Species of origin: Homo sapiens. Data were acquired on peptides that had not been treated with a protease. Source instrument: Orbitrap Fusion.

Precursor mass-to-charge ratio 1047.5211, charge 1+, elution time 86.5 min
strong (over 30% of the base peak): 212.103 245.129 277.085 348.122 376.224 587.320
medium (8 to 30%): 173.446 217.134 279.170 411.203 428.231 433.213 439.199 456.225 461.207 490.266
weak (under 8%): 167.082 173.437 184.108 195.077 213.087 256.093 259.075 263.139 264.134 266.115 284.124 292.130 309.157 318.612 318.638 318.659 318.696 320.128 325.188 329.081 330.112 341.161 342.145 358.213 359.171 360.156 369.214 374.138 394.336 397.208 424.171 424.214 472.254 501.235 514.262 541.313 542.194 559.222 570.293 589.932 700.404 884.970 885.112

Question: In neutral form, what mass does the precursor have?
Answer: 1046.514 Da, the result of (m/z minus 1.00728) times 1.

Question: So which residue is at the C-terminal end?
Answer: Leucine or isoleucine [L/I].

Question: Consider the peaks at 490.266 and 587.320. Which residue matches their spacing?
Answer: Delta = 97.054; match: proline (P) (residue mass 97.053).

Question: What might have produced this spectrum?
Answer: M[+15.9949]EAIPNPFI, 99%

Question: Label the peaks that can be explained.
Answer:
279.170: y2
376.224: y3
490.266: y4
587.320: y5
700.404: y6
277.085: b2
348.122: b3
461.207: b4
358.213: y3-H2O
472.254: y4-H2O
570.293: y5-NH3
213.087: b2-CH4SO
284.124: b3-CH4SO
397.208: b4-CH4SO
320.128: a3
433.213: a4
184.108: PN-CO internal
212.103: PN internal
217.134: PF-CO internal
245.129: PF internal
309.157: PNP internal
325.188: IPN internal
359.171: NPF internal
456.225: PNPF internal